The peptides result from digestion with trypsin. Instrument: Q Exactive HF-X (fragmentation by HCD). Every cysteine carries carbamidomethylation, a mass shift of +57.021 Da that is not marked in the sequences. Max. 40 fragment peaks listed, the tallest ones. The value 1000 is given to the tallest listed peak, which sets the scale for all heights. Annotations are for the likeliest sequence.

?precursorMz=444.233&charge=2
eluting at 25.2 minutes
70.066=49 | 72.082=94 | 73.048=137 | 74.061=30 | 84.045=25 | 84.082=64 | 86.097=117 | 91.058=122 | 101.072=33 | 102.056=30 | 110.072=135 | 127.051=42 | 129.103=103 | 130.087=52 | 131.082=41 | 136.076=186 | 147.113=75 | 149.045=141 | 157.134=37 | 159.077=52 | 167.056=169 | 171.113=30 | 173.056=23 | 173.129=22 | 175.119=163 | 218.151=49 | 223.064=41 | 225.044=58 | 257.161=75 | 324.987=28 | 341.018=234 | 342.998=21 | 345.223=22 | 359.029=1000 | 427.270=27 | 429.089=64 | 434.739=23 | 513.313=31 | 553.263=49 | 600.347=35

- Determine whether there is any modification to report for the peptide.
  The answer is no.

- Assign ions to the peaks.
    175.119 y(1)
  513.313 y(4)
  257.161 y(4) 2+
  600.347 y(5)
  159.077 b(2)
  74.061 a(1)
  131.082 a(2)
  70.066 imm(P)
  84.045 imm(E-H2O)
  86.097 imm(L/I)
  101.072 imm(Q)
  102.056 imm(E)

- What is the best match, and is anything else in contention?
  TGESPLQR
Confidence: secure, 98%
Could also be: none in contention